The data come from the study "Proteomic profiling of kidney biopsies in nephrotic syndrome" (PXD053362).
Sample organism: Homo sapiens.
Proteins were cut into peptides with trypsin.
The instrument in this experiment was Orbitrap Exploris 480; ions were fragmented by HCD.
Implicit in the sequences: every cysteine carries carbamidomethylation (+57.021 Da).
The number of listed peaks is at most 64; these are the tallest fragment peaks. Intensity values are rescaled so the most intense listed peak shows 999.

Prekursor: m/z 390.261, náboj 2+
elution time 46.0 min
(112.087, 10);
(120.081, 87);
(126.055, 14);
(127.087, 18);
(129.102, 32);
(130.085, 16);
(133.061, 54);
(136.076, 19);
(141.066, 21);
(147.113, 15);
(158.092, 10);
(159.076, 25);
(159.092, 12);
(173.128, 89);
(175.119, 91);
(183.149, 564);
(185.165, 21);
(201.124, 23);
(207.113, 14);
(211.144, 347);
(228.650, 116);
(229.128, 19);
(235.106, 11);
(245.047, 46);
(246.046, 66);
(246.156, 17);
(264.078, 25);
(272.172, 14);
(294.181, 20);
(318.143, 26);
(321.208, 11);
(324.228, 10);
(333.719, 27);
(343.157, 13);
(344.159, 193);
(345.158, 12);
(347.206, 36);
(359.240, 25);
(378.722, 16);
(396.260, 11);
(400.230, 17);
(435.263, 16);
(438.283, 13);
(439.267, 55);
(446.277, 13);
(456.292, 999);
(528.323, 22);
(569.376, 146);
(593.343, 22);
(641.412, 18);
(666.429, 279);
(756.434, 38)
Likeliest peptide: IPIPIAR
Reliability: 98%
Modified residues: none; Molecular formula: C37H66N10O8; Theoretical neutral mass: 778.5065 Da; Bonds covered: 6 of 6; Order not fixed by the main ion series: none
Identified fragments:
| m/z | ion |
|---|---|
| 175.119 | y(1) |
| 246.156 | y(2) |
| 359.240 | y(3) |
| 456.292 | y(4) |
| 228.650 | y(4)²⁺ |
| 569.376 | y(5) |
| 666.429 | y(6) |
| 333.719 | y(6)²⁺ |
| 211.144 | b(2) |
| 324.228 | b(3) |
| 158.092 | y(1)-NH3 |
| 229.128 | y(2)-NH3 |
| 438.283 | y(4)-H2O |
| 439.267 | y(4)-NH3 |
| 183.149 | a(2) |
| 112.087 | imm(R-NH3) |